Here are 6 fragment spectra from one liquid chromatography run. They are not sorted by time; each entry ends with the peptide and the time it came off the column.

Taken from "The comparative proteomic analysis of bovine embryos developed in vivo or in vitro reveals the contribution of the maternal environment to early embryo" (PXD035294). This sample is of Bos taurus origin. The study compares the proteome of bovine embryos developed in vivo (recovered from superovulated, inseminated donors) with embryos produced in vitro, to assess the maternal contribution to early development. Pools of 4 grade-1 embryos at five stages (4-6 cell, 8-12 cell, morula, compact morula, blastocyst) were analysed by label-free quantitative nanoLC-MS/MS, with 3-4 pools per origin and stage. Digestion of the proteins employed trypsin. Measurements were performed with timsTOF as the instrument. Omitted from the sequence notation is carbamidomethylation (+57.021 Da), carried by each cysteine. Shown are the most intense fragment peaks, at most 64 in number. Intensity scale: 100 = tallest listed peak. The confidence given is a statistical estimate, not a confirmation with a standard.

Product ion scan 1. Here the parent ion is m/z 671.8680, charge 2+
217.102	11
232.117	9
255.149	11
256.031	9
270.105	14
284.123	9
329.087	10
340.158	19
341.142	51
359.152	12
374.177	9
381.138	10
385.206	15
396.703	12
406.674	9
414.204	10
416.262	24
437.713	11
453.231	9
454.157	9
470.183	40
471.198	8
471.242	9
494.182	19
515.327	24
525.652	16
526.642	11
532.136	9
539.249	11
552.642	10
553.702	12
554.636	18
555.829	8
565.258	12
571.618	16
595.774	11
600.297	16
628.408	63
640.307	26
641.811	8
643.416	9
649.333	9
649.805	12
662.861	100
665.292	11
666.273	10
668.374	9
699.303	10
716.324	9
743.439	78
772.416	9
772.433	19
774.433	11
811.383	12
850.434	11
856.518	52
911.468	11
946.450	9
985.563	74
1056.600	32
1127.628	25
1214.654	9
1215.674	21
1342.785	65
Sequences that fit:
  QSAAELDLVLQR	99%
Annotated peaks:
ion	m/z
b3-NH3	270.105
b4-H2O	340.158
b4-NH3	341.142
internal SAAE	359.152
internal AAEL	385.206
y3	416.262
b5-NH3	470.183
internal ELDL	471.242
y4	515.327
b6	600.297
y5	628.408
precursor-H2O^2	662.861
y6	743.439
b8-NH3	811.383
y7	856.518
y8	985.563
y9	1056.600
y10	1127.628
y11	1214.654
Recorded at 59.4 min

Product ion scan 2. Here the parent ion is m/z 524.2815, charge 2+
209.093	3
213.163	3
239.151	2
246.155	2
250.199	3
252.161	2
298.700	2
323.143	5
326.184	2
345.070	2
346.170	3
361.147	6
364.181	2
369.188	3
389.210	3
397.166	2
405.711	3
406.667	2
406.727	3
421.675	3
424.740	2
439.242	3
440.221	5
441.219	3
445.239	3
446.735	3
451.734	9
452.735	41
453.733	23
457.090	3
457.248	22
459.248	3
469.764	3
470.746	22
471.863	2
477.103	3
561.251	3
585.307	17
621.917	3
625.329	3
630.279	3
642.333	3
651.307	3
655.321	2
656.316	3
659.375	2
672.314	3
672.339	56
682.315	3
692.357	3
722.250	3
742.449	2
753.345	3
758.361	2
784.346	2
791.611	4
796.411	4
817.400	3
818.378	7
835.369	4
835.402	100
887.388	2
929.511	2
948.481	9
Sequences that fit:
  VIYSQPNAR	99%
Annotated peaks:
ion	m/z
y2	246.155
y4-H2O	439.242
y4-NH3	440.221
b4-H2O	445.239
y4	457.248
y5	585.307
y6	672.339
y7-NH3	818.378
y7	835.402
y8	948.481
Recorded at 13.8 min

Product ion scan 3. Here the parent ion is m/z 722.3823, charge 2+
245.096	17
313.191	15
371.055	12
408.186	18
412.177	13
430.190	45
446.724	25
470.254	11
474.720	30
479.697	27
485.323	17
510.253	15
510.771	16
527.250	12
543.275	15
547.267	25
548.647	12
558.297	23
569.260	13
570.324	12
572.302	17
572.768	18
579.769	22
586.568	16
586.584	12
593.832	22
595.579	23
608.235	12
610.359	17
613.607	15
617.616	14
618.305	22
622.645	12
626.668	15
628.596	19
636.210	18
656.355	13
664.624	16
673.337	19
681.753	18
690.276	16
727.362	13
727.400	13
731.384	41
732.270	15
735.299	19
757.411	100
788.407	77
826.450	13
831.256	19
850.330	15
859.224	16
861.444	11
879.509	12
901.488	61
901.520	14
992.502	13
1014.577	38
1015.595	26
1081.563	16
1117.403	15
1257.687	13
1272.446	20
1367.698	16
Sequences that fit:
  SVNEILGLAESSPK	99%
Annotated peaks:
ion	m/z
b4-H2O	412.177
b4	430.190
internal NEIL	470.254
b5	543.275
y5	547.267
y6	618.305
b6	656.355
y7	731.384
y8	788.407
b8	826.450
y9	901.488
y10	1014.577
Recorded at 64.8 min

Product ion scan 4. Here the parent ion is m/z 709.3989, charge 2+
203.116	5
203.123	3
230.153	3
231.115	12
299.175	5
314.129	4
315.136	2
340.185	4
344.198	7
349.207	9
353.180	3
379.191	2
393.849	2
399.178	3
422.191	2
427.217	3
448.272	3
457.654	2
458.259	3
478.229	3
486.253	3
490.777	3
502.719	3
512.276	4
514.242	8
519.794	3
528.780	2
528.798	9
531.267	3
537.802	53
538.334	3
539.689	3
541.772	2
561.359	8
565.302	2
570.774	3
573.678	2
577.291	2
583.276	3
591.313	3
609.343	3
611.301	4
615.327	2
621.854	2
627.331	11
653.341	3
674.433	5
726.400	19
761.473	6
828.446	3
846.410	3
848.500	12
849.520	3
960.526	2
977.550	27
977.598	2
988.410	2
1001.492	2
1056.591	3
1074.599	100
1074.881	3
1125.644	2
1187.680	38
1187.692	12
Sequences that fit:
  VMLPESSLLVTTK	99%
Annotated peaks:
ion	m/z
a2	203.123
y2-H2O	230.153
b2	231.115
internal LPE	340.185
b3	344.198
y3	349.207
internal LPES	427.217
y4	448.272
y10-H2O^2	528.798
y10^2	537.802
y5	561.359
internal PESSLL	627.331
y6	674.433
y7	761.473
y8	848.500
y9-NH3	960.526
y9	977.550
y10-H2O	1056.591
y10	1074.599
y11	1187.692
Recorded at 68.8 min

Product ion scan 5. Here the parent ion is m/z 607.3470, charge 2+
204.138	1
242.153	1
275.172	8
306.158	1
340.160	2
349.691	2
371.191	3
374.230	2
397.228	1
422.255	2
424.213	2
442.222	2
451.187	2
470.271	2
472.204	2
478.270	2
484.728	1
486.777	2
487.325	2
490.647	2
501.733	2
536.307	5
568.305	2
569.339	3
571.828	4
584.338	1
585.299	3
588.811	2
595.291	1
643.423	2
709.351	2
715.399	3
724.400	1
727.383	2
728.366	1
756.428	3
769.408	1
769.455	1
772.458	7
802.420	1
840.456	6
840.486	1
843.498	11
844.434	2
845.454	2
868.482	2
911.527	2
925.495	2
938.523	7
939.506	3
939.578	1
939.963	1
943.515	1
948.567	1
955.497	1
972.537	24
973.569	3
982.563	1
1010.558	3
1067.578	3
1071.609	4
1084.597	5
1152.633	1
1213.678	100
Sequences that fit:
  AAVEAERLVAGK	99%
Annotated peaks:
ion	m/z
y2	204.138
b3	242.153
y3	275.172
b4	371.191
y8^2	422.255
b5-H2O	424.213
b5	442.222
b9^2	470.271
y9-NH3^2	478.270
y9^2	486.777
y5	487.325
y10^2	536.307
y11^2	571.828
y6	643.423
b7-H2O	709.351
b7	727.383
y7	772.458
b8	840.456
y8	843.498
y9	972.537
a10	982.563
b10	1010.558
b11	1067.578
y10	1071.609
precursor	1213.678
Recorded at 23.7 min

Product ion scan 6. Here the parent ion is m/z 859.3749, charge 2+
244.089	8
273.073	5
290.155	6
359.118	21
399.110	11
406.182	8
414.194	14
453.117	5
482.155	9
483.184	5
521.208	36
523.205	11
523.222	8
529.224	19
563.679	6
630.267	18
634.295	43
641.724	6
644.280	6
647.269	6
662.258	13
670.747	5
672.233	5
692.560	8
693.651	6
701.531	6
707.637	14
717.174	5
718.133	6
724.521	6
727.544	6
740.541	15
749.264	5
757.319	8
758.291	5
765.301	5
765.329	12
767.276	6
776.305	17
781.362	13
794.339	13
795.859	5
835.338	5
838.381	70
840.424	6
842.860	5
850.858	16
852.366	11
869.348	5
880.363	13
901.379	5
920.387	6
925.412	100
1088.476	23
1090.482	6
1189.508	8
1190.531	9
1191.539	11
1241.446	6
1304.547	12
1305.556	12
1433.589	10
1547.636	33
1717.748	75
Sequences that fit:
  GINEDTYSGFLDCAR	99%
Annotated peaks:
ion	m/z
internal NE	244.089
internal NED	359.118
y3	406.182
b4	414.194
y4	521.208
b5	529.224
b6	630.267
y5	634.295
b7-NH3	776.305
y6	781.362
y7	838.381
precursor-NH3^2	850.858
a8	852.366
b8	880.363
y8	925.412
y9	1088.476
y10	1189.508
y11	1304.547
y11+i	1305.556
y12	1433.589
y13	1547.636
Recorded at 61.7 min